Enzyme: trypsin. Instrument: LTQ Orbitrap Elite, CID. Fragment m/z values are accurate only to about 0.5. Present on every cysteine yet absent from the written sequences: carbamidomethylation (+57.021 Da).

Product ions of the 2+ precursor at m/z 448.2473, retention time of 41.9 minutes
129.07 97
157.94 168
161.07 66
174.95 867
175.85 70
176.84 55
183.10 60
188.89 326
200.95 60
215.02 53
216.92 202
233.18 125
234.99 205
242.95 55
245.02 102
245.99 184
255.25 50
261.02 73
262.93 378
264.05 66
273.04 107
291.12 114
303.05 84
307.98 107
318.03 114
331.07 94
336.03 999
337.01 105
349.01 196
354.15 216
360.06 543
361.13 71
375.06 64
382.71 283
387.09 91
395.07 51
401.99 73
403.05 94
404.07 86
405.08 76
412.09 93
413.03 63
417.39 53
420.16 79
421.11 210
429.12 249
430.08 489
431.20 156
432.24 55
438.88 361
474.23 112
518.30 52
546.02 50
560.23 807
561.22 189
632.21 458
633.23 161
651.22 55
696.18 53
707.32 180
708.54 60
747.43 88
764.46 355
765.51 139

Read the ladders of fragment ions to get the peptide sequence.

Taking the precursor at m/z 448.2473 with its charge of 2+, we get a neutral mass of 894.480 Da.

Reading from the C-terminal end, the y series starts at water plus a proton (19.018):
y1 174.95: +155.93 = R
y2 303.05: +128.10 = K/Q
y3 360.06: +57.01 = G
y5 560.23: +200.17 = a gap that fits A + E, or L/I + S, or T + V (order open)
y6 707.32: +147.09 = F
y7 764.46: +57.14 = G
Remainder from the last y ion to MH+: 131.03 = M

b ladder, starting at 1.007 for a proton, read from the N-terminus:
b2 188.89: +187.88 = a gap that fits G + M, or S + T (order open)
b3 336.03: +147.14 = F

Reading, N- to C-terminus: MGF(200.17 Da)G(K/Q)R (unresolved stretches are given as masses).

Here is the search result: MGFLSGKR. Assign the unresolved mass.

- LS: calculated 200.116, observed 200.17
The whole peptide comes to 894.475 Da, against 894.480 measured.

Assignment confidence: 99%
Peak annotations:
  336.03 b3
  174.95 y1
  560.23 y5
  360.06 y3
  438.88 p-18^2+
  764.46 y7
  188.89 b2
  382.71 y7^2+
  429.12 y4-18
  354.15 y6^2+
  561.22 y5 13C
  707.32 y6
  157.94 y1-17
  765.51 y7 13C
  318.03 b3-18
  307.98 a3
  303.05 y2
  361.13 y3 13C
  161.07 a2